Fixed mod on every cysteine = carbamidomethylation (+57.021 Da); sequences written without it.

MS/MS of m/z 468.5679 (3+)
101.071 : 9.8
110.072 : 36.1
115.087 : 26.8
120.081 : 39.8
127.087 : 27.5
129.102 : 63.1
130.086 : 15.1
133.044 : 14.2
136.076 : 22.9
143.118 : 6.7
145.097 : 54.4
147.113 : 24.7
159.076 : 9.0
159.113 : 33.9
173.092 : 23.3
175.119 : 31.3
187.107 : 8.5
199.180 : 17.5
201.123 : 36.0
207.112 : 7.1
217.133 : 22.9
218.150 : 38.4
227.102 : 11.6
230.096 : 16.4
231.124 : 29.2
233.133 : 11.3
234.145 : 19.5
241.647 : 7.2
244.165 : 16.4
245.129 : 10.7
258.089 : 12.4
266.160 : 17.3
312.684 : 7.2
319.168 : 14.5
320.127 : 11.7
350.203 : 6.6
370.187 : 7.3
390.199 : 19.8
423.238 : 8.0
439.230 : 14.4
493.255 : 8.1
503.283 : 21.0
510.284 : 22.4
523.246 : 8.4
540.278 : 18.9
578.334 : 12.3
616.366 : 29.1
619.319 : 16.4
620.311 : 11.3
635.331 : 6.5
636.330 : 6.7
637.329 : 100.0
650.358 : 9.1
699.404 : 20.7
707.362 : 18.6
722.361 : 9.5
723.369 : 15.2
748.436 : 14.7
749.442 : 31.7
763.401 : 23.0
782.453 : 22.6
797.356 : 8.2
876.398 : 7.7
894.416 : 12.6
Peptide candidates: {"KHPFPCPTTYR": "very high"}
Theoretical neutral mass: 1402.6816 Da | Mass error: +0.2 ppm | Intensity explained: 32% | Cleavages seen: 7 of 10 | Source protein: NADPH--cytochrome P450 reductase (Por, P37040) | Neutral mass: 1402.682 Da | Order taken from the database: K1-H2, P3-F4, T9-Y10
What each peak is:
175.119,y1
439.230,y3
540.278,y4
637.329,y5
319.168,y5++
797.356,y6
894.416,y7
266.160,b2
510.284,b4
523.246,y4-NH3
619.319,y5-H2O
620.311,y5-NH3
876.398,y7-H2O
493.255,b4-NH3
110.072,immonium H
120.081,immonium F
133.044,immonium C(cam)
136.076,immonium Y

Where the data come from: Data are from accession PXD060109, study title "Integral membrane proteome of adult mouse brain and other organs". Taxon: Mus musculus. Recorded for this sample: genotype: wild type; material: kidney; extract: integral membrane fraction (carbonate-extracted); time: adult. Digested with trypsin.